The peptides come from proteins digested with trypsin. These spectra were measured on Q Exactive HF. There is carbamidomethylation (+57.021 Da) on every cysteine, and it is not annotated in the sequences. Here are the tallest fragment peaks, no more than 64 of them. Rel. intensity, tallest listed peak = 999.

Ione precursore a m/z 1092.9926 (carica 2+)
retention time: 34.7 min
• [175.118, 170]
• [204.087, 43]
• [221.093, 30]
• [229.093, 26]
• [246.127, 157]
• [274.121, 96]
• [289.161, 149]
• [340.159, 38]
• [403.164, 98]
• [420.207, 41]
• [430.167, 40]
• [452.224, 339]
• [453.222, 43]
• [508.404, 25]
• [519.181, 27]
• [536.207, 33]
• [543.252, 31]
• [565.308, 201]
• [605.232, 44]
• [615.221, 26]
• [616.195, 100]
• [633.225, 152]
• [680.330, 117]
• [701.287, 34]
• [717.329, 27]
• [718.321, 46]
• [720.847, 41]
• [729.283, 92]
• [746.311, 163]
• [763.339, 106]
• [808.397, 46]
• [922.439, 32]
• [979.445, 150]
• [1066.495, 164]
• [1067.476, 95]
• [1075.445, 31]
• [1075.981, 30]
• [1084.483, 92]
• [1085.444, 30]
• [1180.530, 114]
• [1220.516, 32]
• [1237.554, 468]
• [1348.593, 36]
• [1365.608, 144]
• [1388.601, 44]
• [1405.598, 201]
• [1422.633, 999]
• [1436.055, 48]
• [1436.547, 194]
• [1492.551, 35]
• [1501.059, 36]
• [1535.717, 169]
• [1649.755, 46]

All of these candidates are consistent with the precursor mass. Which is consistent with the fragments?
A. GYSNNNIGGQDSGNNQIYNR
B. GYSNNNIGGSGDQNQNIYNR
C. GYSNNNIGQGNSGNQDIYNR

Choose C, GYSNNNIGQGNSGNQDIYNR.

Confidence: 90%
Fragment annotation: y1 at 175.12 | y2 at 289.16 | y3 at 452.22 | y4 at 565.31 | y5 at 680.33 | y6 at 808.40 | y7 at 922.44 | y8 at 979.45 | y9 at 1066.50 | y10 at 1180.53 | y11 at 1237.55 | y12 at 1365.61 | y13 at 1422.63 | y14 at 1535.72 | y15 at 1649.76 | b2 at 221.09 | b5 at 536.21 | b7 at 763.34 | y11-NH3 at 1220.52 | y12-NH3 at 1348.59 | y13-NH3 at 1405.60 | b5-NH3 at 519.18 | b6-NH3 at 633.23 | b7-NH3 at 746.31 | precursor-NH3 2+ at 1084.48 | int(NN) at 229.09 | int(SNNN) at 430.17